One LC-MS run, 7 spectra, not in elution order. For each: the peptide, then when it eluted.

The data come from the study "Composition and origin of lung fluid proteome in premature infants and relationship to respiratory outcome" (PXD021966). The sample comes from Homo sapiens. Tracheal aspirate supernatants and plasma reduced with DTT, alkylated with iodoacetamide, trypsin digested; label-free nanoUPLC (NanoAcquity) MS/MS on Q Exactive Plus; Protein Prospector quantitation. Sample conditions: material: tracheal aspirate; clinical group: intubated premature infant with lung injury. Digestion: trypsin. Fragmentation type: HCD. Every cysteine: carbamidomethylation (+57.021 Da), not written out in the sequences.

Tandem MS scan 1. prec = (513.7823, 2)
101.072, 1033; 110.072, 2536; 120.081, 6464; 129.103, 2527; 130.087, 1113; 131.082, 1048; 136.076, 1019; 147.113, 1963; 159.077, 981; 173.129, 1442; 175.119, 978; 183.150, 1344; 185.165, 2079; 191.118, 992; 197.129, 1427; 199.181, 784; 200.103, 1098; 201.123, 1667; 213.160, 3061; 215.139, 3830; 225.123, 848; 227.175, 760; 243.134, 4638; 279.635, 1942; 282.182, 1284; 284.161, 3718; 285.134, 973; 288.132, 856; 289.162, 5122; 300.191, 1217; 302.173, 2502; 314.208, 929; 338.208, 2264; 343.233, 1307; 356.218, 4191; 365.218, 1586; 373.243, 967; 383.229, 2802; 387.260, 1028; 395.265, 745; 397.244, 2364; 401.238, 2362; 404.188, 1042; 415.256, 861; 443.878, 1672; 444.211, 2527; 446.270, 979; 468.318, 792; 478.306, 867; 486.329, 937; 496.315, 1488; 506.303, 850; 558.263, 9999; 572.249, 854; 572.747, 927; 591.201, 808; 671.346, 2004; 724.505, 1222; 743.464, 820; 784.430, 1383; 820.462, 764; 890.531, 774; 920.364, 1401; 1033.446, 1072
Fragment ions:
175.119,y1
215.139,a2
225.123,b2-H2O
243.134,b2
279.635,y5^2
289.162,y2
338.208,b3-H2O
356.218,b3
404.188,y3
558.263,y5
671.346,y6
784.430,y7
Proposed sequence: ELLLPGN[Deamidated]NR
Confidence: fairly confident
Recorded at 52.5 min

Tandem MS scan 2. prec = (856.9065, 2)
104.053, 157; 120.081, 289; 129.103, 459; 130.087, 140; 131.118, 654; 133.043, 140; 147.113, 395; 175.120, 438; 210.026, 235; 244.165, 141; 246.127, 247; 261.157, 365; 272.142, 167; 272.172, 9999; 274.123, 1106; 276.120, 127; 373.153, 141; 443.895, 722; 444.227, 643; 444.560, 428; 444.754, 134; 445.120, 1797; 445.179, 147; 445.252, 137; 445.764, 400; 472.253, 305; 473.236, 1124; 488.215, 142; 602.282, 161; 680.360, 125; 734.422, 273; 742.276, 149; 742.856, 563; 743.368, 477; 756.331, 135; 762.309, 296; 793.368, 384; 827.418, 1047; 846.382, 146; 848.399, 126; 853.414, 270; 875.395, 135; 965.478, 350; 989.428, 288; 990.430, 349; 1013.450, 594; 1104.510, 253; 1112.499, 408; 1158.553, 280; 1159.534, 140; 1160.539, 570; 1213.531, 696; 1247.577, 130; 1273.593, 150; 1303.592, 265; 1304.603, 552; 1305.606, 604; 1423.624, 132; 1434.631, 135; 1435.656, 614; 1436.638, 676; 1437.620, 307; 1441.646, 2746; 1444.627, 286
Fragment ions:
120.081,F immonium
133.043,C(cam) immonium
175.120,y1
272.172,y2
742.856,y13^2
848.399,p-NH3^2
853.414,y7
1013.450,y8
1112.499,b10
1213.531,b11
1423.624,b13-H2O
1441.646,b13
Proposed sequence: LDGPFAVCHDTLDPR
Confidence: confident
Recorded at 59.6 min

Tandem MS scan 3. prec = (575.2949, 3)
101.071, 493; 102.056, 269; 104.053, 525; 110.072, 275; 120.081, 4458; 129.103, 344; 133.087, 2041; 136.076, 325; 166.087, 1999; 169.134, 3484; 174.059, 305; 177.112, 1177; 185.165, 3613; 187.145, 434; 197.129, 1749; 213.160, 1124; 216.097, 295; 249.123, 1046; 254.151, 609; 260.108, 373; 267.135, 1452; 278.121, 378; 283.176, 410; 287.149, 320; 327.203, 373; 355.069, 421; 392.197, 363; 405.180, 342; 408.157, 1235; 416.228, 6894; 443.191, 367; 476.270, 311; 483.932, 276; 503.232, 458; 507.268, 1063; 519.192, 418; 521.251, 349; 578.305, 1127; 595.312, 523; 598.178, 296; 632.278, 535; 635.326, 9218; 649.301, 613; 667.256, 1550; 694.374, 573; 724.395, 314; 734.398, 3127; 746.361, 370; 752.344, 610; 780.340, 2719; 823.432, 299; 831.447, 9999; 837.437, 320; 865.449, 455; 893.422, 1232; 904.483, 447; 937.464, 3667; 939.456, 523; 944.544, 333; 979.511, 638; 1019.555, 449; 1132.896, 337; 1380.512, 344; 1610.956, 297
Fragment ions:
101.071,Q immonium
102.056,E immonium
104.053,M immonium
120.081,F immonium
169.134,int PV-CO
197.129,int PV
254.151,int PVG
260.108,b2
405.180,int QEF
408.157,int EFM
416.228,y8^2
507.268,y4
519.192,b4-NH3
578.305,y5
635.326,y6
667.256,b5
734.398,y7
752.344,a6
780.340,b6
831.447,y8
893.422,b7
944.544,y9
Proposed sequence: MQEFMILPVGAANFR
Confidence: confident
Recorded at 85.0 min

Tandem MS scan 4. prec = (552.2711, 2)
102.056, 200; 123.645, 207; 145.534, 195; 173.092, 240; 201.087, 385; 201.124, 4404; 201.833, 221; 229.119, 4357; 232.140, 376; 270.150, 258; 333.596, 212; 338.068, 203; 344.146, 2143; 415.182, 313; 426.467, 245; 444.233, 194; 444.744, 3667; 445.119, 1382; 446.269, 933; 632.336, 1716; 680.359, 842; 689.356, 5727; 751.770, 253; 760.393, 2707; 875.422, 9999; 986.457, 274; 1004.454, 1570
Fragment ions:
102.056,E immonium
201.124,a2
229.119,b2
232.140,y2
344.146,b3
415.182,b4
446.269,y4
632.336,y6
689.356,y7
760.393,y8
875.422,y9
986.457,y10-H2O
1004.454,y10
Proposed sequence: VEDAGGETLGR
Confidence: confident
Recorded at 30.6 min

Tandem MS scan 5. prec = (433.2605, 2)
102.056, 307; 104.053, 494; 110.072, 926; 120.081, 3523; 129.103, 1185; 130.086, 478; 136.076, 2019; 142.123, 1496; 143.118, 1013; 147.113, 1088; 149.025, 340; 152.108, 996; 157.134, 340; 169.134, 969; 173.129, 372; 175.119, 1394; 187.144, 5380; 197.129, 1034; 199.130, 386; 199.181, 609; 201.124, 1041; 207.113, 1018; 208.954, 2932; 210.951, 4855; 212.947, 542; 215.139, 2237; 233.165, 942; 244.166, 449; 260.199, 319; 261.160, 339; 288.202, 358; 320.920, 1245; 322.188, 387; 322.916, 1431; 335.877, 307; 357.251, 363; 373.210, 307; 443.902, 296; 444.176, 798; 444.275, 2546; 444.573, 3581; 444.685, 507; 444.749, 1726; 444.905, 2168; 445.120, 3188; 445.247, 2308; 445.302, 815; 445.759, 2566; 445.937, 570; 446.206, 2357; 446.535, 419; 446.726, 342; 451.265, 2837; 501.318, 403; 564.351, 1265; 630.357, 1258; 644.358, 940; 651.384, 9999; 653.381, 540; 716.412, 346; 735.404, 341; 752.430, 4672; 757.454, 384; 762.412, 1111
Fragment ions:
136.076,Y immonium
175.119,y1
187.144,a2
197.129,b2-H2O
215.139,b2
288.202,y2
451.265,y3
564.351,y4
651.384,y5
735.404,y6-NH3
752.430,y6
Proposed sequence: LTSLYLR
Confidence: confident
Recorded at 48.1 min

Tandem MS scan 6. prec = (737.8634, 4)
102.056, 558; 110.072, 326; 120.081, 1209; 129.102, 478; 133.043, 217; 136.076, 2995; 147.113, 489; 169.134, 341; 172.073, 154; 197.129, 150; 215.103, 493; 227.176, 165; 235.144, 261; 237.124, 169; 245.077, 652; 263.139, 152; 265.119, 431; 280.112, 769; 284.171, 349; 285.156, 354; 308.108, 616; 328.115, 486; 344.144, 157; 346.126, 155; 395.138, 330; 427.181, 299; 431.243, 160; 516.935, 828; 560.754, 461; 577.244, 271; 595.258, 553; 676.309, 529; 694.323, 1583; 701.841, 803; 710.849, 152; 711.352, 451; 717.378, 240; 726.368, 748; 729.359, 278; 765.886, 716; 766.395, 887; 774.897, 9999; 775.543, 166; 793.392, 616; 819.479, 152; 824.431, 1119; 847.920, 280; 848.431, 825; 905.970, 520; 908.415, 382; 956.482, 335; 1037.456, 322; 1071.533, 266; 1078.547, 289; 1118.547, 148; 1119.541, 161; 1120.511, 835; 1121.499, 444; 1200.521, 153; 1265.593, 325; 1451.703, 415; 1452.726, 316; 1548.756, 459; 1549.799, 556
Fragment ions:
102.056,E immonium
110.072,H immonium
120.081,F immonium
129.102,y1-H2O
133.043,a1
136.076,Y immonium
147.113,y1
169.134,int VP-CO
197.129,int VP
215.103,int VD
235.144,int YV-CO
237.124,int TY-CO
245.077,int DE
263.139,int YV
265.119,int TY
280.112,a2
284.171,y2
308.108,b2
328.115,int DET-H2O
344.144,int VDE
346.126,int DET
395.138,b3
431.243,y3
516.935,y13^3
577.244,b5-H2O
595.258,b5
676.309,b6-H2O
694.323,b6
717.378,y12-H2O^2
726.368,y12^2
765.886,y13-H2O^2
766.395,y13-NH3^2
774.897,y13^2
793.392,b7
819.479,y6
824.431,y14^2
905.970,y15^2
908.415,b8
956.482,y16^2
1037.456,b9
1118.547,y9-H2O
1119.541,y9-NH3
1120.511,b10-H2O
1451.703,y12
1548.756,y13
Proposed sequence: CFSSLVVDETYVPPAFSDDKFIFHK
Confidence: confident
Recorded at 84.2 min

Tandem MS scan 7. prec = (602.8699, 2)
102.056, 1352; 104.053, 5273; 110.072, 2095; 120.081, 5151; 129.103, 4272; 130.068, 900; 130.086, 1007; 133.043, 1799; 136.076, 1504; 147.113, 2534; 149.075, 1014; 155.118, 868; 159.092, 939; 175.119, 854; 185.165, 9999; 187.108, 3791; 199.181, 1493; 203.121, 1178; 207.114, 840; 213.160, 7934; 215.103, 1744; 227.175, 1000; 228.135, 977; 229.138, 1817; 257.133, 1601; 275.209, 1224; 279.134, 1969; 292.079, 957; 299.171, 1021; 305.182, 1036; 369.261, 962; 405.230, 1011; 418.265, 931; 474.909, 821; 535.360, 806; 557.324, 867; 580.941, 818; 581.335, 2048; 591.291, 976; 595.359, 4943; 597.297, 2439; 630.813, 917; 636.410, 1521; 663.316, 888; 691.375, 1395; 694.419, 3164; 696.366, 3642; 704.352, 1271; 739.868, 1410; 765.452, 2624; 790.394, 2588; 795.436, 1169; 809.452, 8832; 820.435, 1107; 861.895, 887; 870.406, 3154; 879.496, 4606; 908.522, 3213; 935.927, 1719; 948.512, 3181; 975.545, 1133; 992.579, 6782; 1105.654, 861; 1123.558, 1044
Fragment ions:
129.103,y1-H2O
130.086,y1-NH3
136.076,Y immonium
147.113,y1
185.165,a2
213.160,b2
299.171,int LNA
305.182,y3
418.265,y4
581.335,y5
694.419,y6
765.452,y7
879.496,y8
975.545,y9-NH3
992.579,y9
1105.654,y10
Proposed sequence: VLLNAIYLSAK
Confidence: confident
Recorded at 67.7 min